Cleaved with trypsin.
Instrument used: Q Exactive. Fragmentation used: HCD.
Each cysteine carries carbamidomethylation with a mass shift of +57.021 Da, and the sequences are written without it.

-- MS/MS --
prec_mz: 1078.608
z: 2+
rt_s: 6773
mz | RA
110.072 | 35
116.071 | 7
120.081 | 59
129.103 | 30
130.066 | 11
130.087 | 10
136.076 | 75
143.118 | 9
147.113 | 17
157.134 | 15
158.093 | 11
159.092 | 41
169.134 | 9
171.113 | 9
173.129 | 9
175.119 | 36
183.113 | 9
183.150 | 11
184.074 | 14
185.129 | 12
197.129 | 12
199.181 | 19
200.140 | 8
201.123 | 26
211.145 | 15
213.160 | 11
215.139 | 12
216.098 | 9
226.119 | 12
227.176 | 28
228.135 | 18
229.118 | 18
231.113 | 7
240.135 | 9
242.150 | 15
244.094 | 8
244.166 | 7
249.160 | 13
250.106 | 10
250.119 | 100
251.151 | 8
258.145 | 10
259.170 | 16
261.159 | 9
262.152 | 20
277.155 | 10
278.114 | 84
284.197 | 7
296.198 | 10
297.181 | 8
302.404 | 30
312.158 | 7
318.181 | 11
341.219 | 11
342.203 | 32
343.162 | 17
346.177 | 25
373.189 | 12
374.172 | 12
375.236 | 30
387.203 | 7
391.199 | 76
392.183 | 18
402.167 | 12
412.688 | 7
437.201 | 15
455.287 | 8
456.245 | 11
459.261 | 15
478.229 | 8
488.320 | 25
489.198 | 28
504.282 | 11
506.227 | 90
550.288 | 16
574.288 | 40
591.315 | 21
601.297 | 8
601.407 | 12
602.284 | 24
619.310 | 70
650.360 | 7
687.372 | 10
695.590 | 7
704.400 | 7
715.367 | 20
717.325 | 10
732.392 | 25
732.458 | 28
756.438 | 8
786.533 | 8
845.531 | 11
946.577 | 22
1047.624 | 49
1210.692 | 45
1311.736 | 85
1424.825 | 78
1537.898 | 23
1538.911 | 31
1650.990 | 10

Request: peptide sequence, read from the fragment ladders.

A precursor at m/z 1078.608 with charge 2+ means a neutral mass of 2155.201 Da.

y series | from C-terminus | start H2O + H+ (19.018):
y1 175.119: +156.101 = R
y2 262.152: +87.033 = S
y3 375.236: +113.084 = L/I
y4 488.320: +113.084 = L/I
y5 601.407: +113.087 = L/I
y7 845.531: +244.124 = possibly F + P, or L/I + M
y8 946.577: +101.046 = T
y9 1047.624: +101.047 = T
y10 1210.692: +163.068 = Y
y11 1311.736: +101.044 = T
y12 1424.825: +113.089 = L/I
y13 1537.898: +113.073 = L/I
y14 1650.990: +113.092 = L/I
Mass difference, last y ion to MH+: 505.22 = residues not identified by this step

b ions, from the N-terminus, starting at a proton (1.007):
b2 278.114: +277.107 = possibly N + Y
b3 391.199: +113.085 = L/I
b4 506.227: +115.028 = D
b5 619.310: +113.083 = L/I
b6 732.392: +113.082 = L/I

Partial sequence: [gap 277.107]LDLLLTYTT[gap 244.124]LLLSR. Read L as L or I.

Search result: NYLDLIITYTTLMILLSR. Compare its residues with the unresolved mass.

277.107: NY, 277.106 by calculation
244.124: LM, 244.125 by calculation
Whole peptide: calculated 2155.196 Da, measured 2155.201.

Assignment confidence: confident
Fragment annotation:
136.076,Y immonium
158.093,y1-17
173.129,int LS-28
175.119,y1
183.113,int LS-18
197.129,int IT-18
199.181,int LI-28
201.123,int LS
215.139,int IT
227.176,int LI
229.118,int LD
249.160,int YL-28
250.119,a2
262.152,y2
277.155,int YL
278.114,b2
342.203,int LDL
346.177,int TLM
373.189,b3-18
374.172,b3-17
375.236,y3
391.199,b3
392.183,int YLD
455.287,int LDLI
459.261,int TLMI
478.229,a4
488.320,y4
489.198,b4-17
506.227,b4
591.315,a5
601.297,b5-18
601.407,y5
602.284,b5-17
619.310,b5
704.400,y12-17^2
715.367,b6-17
732.392,b6
845.531,y7
946.577,y8
1047.624,y9
1210.692,y10
1311.736,y11
1424.825,y12
1537.898,y13
1538.911,y13 iso1
1650.990,y14